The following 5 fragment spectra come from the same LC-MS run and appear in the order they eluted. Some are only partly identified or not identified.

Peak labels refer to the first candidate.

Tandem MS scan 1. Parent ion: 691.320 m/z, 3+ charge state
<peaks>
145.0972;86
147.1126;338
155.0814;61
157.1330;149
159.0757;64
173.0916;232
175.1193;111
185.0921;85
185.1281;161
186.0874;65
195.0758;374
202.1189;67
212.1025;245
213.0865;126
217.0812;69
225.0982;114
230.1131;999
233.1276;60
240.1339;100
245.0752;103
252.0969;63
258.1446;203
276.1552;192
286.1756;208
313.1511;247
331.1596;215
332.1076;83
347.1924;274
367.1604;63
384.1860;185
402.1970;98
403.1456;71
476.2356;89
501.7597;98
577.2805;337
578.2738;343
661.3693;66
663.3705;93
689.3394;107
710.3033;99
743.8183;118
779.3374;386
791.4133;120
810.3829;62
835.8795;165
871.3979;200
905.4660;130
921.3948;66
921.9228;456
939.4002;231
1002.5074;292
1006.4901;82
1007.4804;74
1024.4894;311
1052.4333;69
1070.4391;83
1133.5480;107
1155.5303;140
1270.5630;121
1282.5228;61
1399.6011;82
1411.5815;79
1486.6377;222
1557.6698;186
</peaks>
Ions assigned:
ion	m/z
int TA-CO	145.0972
y1	147.1126
int TA-H2O	155.0814
int AI-CO	157.1330
int AS	159.0757
int TA	173.0916
int AI	185.1281
a2	202.1189
b2-H2O	212.1025
b2-NH3	213.0865
int SE	217.0812
b2	230.1131
y2-H2O	258.1446
y2	276.1552
int TAI	286.1756
b3-H2O	313.1511
b3	331.1596
y3	347.1924
b4-H2O	384.1860
b4	402.1970
y4	476.2356
y9^2	501.7597
y5	577.2805
y13^2	743.8183
y14^2	779.3374
y7	791.4133
y15^2	835.8795
y16^2	871.3979
b9-H2O	921.3948
y17^2	921.9228
b9	939.4002
y9	1002.5074
b10-H2O	1052.4333
b10	1070.4391
y10	1133.5480
y11	1270.5630
y12	1399.6011
y13	1486.6377
y14	1557.6698
Best candidate: TQTAIASEDMPNTLTEAEK plus a sodium ion in place of a proton (+21.982 Da), site not determined
Probability correct: 90%
Runners-up: nothing close

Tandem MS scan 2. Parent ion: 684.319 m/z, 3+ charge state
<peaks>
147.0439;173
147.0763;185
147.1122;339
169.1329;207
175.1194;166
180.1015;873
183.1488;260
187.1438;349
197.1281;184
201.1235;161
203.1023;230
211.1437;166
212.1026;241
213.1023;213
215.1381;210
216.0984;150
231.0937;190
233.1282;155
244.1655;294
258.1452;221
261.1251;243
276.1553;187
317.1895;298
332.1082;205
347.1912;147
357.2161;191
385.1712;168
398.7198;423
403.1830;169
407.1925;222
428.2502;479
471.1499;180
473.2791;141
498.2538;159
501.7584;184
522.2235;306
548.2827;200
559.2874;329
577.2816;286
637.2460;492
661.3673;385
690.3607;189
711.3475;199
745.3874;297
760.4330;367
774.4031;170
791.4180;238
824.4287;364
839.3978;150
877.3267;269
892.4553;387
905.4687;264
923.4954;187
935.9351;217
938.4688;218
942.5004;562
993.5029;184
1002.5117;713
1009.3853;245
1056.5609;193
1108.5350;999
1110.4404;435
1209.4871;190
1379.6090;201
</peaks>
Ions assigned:
ion	m/z
y1	147.1122
a2	203.1023
b2	231.0937
y2-H2O	258.1452
y2	276.1553
int SED	332.1082
y3	347.1912
int TAIA	357.2161
b4-H2O	385.1712
b4	403.1830
b5-H2O	498.2538
y9^2	501.7584
y5	577.2816
y6	690.3607
y7-NH3	774.4031
y7	791.4180
y8	905.4687
y9	1002.5117
Best candidate: TQ[+0.9840]TAIASEDMPNTLTEAEK
Probability correct: 95%
Runners-up: nothing close
Modifications: deamidation on Q2
Calculated monoisotopic mass: 2049.9412 Da
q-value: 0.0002

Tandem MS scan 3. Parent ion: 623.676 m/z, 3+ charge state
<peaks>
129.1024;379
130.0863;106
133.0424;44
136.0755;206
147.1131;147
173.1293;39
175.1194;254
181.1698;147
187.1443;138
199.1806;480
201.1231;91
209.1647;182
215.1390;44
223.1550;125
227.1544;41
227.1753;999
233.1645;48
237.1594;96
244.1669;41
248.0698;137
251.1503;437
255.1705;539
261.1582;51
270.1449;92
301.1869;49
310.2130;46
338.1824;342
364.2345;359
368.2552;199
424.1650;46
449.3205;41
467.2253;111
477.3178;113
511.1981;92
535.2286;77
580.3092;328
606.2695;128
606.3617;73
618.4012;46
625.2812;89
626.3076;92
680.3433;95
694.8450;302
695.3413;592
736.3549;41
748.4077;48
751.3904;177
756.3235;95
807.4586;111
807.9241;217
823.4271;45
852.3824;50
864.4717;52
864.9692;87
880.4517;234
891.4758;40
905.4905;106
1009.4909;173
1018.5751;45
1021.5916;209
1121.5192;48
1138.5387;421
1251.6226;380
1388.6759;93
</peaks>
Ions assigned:
ion	m/z
immonium Y	136.0755
y1	175.1194
int LH-CO	223.1550
a2	227.1753
b2-H2O	237.1594
int LH	251.1503
b2	255.1705
y2	338.1824
int LLH	364.2345
b3	368.2552
y3	467.2253
int LLLH	477.3178
y4	580.3092
b5	618.4012
y11^2	694.8450
y5	695.3413
y12^2	751.3904
y13^2	807.9241
y6	823.4271
y14^2	864.4717
y14^2 iso1	864.9692
y7	880.4517
y8	1009.4909
y9-NH3	1121.5192
y9	1138.5387
y10	1251.6226
y11	1388.6759
Best candidate: [+42.0106]-VLLLHLEEGKDLEYR
Probability correct: 85%
Runners-up: nothing close
Modifications: acetylation on the N-terminus
Calculated monoisotopic mass: 1868.0044 Da
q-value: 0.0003

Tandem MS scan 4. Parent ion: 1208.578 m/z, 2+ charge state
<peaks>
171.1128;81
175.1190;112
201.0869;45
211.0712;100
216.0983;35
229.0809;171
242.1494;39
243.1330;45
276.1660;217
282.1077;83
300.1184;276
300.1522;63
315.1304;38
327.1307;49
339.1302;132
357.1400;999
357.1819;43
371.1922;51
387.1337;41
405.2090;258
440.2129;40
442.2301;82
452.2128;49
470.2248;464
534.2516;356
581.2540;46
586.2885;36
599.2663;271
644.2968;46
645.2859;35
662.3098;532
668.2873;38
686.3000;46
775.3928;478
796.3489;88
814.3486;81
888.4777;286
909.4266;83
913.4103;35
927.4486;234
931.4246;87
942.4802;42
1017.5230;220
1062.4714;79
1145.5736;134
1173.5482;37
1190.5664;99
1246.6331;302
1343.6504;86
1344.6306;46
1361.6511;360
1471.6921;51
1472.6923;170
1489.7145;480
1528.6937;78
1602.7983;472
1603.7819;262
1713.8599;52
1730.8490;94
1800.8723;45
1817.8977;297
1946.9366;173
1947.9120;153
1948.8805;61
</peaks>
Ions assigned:
ion	m/z
int GL	171.1128
y1	175.1190
a2	201.0869
b2-H2O	211.0712
int SQ	216.0983
b2	229.0809
int QL	242.1494
int LE	243.1330
y2	276.1660
b3-H2O	282.1077
b3	300.1184
b4-H2O	339.1302
b4	357.1400
int QEL	371.1922
y3	405.2090
a5	442.2301
b5-H2O	452.2128
b5	470.2248
y4	534.2516
b6-H2O	581.2540
b6	599.2663
y5-H2O	644.2968
y5-NH3	645.2859
y5	662.3098
b7-H2O	668.2873
b7	686.3000
y6	775.3928
b8-H2O	796.3489
b8	814.3486
y7	888.4777
b9-H2O	909.4266
b9	927.4486
y8	1017.5230
y9	1145.5736
y10	1246.6331
y11-H2O	1343.6504
y11-NH3	1344.6306
y11	1361.6511
y12-H2O	1471.6921
y12-NH3	1472.6923
y12	1489.7145
y13	1602.7983
y14	1730.8490
y15-NH3	1800.8723
y15	1817.8977
y16	1946.9366
Best candidate: [+42.0106]-DAAGLESQLQDTQELLQEETR
Probability correct: 65%
Runners-up: nothing close

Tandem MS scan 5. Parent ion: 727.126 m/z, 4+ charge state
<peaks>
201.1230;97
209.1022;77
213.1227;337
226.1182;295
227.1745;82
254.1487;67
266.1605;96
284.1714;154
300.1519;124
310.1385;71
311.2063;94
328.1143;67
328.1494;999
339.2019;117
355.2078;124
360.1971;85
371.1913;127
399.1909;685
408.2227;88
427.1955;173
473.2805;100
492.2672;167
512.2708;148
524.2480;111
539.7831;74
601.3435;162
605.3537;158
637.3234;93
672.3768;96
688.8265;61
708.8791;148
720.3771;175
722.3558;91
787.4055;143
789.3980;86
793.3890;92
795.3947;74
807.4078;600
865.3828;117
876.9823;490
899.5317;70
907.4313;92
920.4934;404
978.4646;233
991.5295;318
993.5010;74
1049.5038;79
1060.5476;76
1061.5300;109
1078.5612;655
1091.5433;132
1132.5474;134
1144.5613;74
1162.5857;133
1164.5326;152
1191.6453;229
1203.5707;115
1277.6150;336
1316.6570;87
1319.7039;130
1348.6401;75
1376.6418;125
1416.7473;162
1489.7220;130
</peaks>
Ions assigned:
ion	m/z
int LS	201.1230
int HA	209.1022
b2	213.1227
int PGA	226.1182
y2-H2O	266.1605
y2	284.1714
a3	300.1519
b3-H2O	310.1385
b3	328.1494
int LPGA	339.2019
y3	355.2078
a4	371.1913
b4	399.1909
y4	492.2672
b5	512.2708
y10^2	539.7831
y5	605.3537
b14^2	688.8265
y14^2	708.8791
y6	720.3771
y7-H2O	789.3980
y7	807.4078
y8	920.4934
y9	991.5295
b21^2	993.5010
y10-H2O	1060.5476
y10-NH3	1061.5300
y10	1078.5612
y11	1191.6453
y13	1319.7039
a14	1348.6401
b14	1376.6418
y14	1416.7473
b15	1489.7220
Best candidate: [+42.0106]-VADALANAAGHLDDLPGALSALSDLHAHK
Probability correct: 85%
Runners-up: nothing close
Modifications: acetylation on the N-terminus
Calculated monoisotopic mass: 2904.4730 Da
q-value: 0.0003

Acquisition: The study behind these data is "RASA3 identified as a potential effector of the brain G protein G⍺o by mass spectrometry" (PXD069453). The sample material stems from Mus musculus. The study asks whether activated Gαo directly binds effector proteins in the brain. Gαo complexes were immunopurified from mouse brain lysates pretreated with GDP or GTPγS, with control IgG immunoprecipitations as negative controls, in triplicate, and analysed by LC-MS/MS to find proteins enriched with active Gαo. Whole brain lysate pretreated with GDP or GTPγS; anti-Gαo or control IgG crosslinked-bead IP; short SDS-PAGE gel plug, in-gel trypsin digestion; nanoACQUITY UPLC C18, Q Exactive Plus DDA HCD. Protease: trypsin. Run on Q Exactive Plus.